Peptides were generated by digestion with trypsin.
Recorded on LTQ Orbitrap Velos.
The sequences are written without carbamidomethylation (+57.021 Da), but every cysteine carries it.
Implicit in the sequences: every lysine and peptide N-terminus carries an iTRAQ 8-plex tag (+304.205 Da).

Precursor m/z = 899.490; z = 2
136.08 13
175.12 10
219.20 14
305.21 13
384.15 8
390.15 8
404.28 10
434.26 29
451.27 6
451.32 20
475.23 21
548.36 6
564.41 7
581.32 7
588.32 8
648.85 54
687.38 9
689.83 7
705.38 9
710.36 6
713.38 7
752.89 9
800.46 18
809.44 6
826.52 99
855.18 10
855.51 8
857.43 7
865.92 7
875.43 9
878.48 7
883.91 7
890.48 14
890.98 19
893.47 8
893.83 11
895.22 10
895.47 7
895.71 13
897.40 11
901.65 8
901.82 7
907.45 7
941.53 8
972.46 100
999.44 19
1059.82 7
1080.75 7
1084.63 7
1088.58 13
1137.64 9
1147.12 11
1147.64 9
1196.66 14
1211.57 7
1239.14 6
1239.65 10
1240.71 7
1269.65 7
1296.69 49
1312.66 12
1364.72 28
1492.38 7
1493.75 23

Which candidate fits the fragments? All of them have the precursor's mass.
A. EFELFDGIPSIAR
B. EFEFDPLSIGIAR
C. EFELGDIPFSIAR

EFEFDPLSIGIAR (B).

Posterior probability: 99%
Identified fragments: y(1) = 175.12, b(1) = 434.26, b(2) = 581.32, b(3) = 710.36, y(8) = 826.52, b(4) = 857.43, precursor-H2O 2+ = 890.48, precursor-NH3 2+ = 890.98, y(9) = 941.53, b(5) = 972.46, y(12) = 1364.72